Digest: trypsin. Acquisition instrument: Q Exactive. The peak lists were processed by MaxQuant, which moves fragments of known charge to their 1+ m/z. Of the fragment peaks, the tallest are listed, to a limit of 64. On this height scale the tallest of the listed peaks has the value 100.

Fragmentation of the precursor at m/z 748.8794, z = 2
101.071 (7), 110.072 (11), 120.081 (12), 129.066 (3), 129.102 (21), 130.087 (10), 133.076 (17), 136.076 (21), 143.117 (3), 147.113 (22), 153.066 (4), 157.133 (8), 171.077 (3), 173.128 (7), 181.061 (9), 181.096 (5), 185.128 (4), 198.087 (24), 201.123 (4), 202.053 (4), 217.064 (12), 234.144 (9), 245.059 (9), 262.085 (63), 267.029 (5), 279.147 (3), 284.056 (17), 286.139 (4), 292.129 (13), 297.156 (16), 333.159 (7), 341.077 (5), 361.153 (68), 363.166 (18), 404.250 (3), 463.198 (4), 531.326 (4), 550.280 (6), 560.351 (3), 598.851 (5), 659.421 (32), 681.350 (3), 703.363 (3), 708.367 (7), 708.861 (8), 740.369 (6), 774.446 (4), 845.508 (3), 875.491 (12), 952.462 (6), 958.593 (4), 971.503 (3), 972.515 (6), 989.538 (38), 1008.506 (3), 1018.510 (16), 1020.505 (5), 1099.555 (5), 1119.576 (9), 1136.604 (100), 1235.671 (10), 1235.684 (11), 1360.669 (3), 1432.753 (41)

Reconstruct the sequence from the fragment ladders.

The neutral mass is 1495.744 Da for the 2+ precursor at m/z 748.8794.

y-ion ladder, read starting at the C-terminus, from H2O plus a proton (19.018):
y1 147.113: +128.095 = K
y2 234.144: +87.031 = S
y4 404.250: +170.106 = a mass that would fit A + V, or G + L/I
y5 560.351: +156.101 = R
y6 659.421: +99.070 = V
y7 774.446: +115.025 = D
y8 875.491: +101.045 = T
y9 989.538: +114.047 = N
y10 1136.604: +147.066 = F
y11 1235.671: +99.067 = V
Whole peptide (MH+) minus the last y ion: 261.08 = a mass that would fit C(+57.02) + T, or M(+15.99) + N

The b ladder begins at 1.007 (a proton) and is read from the N-terminus:
b2 262.085: +261.078 = a mass that would fit C(+57.02) + T, or M(+15.99) + N
b3 361.153: +99.068 = V

Together the steps give [261.078 Da]VFNTDVR[170.106 Da]SK, with each open stretch written as its mass.

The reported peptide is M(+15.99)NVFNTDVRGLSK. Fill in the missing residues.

261.078: M(+15.99)N, 261.078 by calculation
170.106: GL, 170.106 by calculation
Whole peptide: calculated 1495.745 Da, measured 1495.744.

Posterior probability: 99%
Peak labels: 147.113 y1; 234.144 y2; 404.250 y4; 560.351 y5; 659.421 y6; 774.446 y7; 875.491 y8; 989.538 y9; 1136.604 y10; 1235.671 y11; 262.085 b2; 361.153 b3; 129.102 y1-H2O; 130.087 y1-NH3; 972.515 y9-NH3; 1119.576 y10-NH3; 198.087 b2-CH4SO; 245.059 b2-NH3; 297.156 b3-CH4SO; 333.159 a3; 740.369 parent-NH3 2+; 173.128 int. LS-CO; 201.123 int. LS; 363.166 int. FNT; 120.081 imm. F